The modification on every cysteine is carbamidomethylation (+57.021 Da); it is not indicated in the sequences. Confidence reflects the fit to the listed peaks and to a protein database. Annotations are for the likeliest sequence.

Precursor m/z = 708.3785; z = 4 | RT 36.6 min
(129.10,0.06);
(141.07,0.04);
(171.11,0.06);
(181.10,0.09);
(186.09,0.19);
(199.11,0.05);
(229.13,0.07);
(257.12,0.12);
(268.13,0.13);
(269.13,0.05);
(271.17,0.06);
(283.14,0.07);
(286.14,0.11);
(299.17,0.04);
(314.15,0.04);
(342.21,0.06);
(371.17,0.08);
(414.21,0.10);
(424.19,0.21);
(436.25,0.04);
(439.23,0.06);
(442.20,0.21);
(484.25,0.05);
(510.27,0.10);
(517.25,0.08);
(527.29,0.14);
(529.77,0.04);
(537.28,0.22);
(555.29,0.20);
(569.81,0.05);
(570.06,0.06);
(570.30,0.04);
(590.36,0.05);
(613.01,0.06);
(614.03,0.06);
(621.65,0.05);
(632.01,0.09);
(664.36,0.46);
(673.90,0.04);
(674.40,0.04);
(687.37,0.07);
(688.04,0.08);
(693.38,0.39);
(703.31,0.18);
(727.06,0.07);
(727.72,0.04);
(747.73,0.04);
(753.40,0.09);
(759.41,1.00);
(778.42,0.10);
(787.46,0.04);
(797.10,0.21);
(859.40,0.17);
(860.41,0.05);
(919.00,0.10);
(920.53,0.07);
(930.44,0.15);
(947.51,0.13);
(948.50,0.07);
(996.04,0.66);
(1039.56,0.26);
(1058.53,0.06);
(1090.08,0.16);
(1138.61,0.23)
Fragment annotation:
y7: 517.25
y9 +GE: 703.31
y11 +GV: 859.40
y12 +A: 930.44
y13 +K: 1058.53
y13++: 529.77
y19++: 778.42
y22++ +PAL: 919.00
y22+++: 613.01
y23++ +G: 947.51
y23+++: 632.01
y24++ +P: 996.04
y24+++: 664.36
y25++ +S: 1039.56
y25+++: 693.38
y26++ +T: 1090.08
y26+++: 727.06
y27++ +P: 1138.61
y27+++: 759.41
y28+++ +L: 797.10
b3 +GGA: 186.09
b4 +A: 257.12
b5 +G: 314.15
b6 +G: 371.17
b7 +A: 442.20
b8 +L: 555.29
b7-H2O: 424.19
b8-H2O: 537.28
a4: 229.13
a7: 414.21
a8: 527.29
internal-LG: 171.11
internal-PT-H2O: 181.10
internal-PT: 199.11
internal-PTS-H2O: 268.13
internal-PTS: 286.14
internal-GGAL: 299.17
internal-PGPAL: 436.25
Proposed peptide: GGAAGGALPTSPGPALGAKGALKAGVGEGGGGGGR - 99%
Chemical formula: C119H200N40O40; Organism: Homo sapiens; Residues whose order the peaks leave open: G1-A3, P14-L16, G17-L22, G25-V26, G27-E28, G29-R35

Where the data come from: The sample is from Homo sapiens. Peptides were generated by digestion with trypsin. The fragmentation method was HCD, and the measurements were made on Orbitrap Eclipse.